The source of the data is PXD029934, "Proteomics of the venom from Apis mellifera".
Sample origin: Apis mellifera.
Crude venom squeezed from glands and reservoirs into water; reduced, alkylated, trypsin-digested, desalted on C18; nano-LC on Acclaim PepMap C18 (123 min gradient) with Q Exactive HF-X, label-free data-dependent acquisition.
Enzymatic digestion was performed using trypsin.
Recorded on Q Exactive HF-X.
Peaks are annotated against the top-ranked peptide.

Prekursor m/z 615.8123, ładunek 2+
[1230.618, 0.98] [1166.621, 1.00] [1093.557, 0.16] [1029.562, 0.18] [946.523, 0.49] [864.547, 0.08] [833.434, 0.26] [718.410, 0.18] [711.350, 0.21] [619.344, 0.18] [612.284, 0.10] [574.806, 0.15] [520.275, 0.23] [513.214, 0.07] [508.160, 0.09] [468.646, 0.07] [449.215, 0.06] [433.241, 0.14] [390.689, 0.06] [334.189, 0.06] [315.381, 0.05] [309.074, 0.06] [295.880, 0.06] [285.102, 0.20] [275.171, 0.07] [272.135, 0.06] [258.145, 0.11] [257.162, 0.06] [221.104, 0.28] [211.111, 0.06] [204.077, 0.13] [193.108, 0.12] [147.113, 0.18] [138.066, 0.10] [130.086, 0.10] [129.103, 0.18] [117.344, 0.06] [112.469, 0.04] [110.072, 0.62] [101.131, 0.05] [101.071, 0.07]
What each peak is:
y1 +K: 147.113
y2 +Q: 275.171
y4 +GT: 433.241
y5 +S: 520.275
y6 +V: 619.344
y7 +V: 718.410
y8 +D: 833.434
y9 +L: 946.523
y10 +M(+15.99): 1093.557
b2 +HM(+15.99): 285.102
b4 +LD: 513.214
b5 +V: 612.284
b6 +V: 711.350
y1-H2O: 129.103
y1-NH3: 130.086
y2-H2O: 257.162
y2-NH3: 258.145
y10-CH4SO: 1029.562
b2-CH4SO: 221.104
b3-CH4SO: 334.189
b4-CH4SO: 449.215
b7-H2O++: 390.689
precursor: 1230.618
Q immonium: 101.071
H immonium: 110.072
Sequence: HM(+15.99)LDVVSGTQK 99%
Error: +2.1 ppm
Cleavages seen: 9 of 10
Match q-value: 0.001
Neutral mass: 1229.610 Da
Stretches of unproven order: G8-T9